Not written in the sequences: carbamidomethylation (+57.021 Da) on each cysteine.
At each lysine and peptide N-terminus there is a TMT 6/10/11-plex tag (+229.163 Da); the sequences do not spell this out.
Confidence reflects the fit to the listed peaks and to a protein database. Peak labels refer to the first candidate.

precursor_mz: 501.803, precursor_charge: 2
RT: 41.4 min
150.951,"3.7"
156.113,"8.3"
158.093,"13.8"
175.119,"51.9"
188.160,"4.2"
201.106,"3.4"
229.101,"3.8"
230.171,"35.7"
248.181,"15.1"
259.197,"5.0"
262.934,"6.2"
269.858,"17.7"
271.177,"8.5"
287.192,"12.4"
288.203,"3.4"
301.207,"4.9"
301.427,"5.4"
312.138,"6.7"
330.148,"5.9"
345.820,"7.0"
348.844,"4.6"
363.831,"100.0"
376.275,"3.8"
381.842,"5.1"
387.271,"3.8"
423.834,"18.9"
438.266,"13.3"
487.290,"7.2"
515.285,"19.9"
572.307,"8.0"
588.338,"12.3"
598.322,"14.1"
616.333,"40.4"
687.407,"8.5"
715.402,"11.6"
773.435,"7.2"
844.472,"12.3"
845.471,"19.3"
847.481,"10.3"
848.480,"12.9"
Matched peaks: y1 175.119, y2 288.203, y3 387.271, b1 287.192, b3 515.285, b4 616.333, b5 715.402, y1-NH3 158.093, y2-NH3 271.177, b4-H2O 598.322, a1 259.197, a3 487.290, a4 588.338, a5 687.407, internal PMT-H2O 312.138, internal PMT 330.148, whole tag 230.171
Best match: GPMTVLR
Reliability: 0.95
Elemental formula: C41[13C]4H80N11[15N]O11S | Calculated mass: 1001.5895 Da | Intensity explained: 47% | Backbone bonds with an ion: 5 of 6 | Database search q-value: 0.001 | Protein's organism: Mus musculus | Precursor neutral mass: 1001.591 Da | Order not fixed by the main ion series: P2-M3

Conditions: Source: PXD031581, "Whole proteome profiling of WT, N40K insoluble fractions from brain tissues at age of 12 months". Organism(s): Mus musculus. Sample details: run type: fraction series; material: hippocampus; time: 12 months of age; extract: RIPA-insoluble fraction (8 M urea, 2% SDS); tmt mix: wild type and N40K transgenic; fraction: 15. Protein cleavage by trypsin. Acquisition: HCD on Q Exactive HF.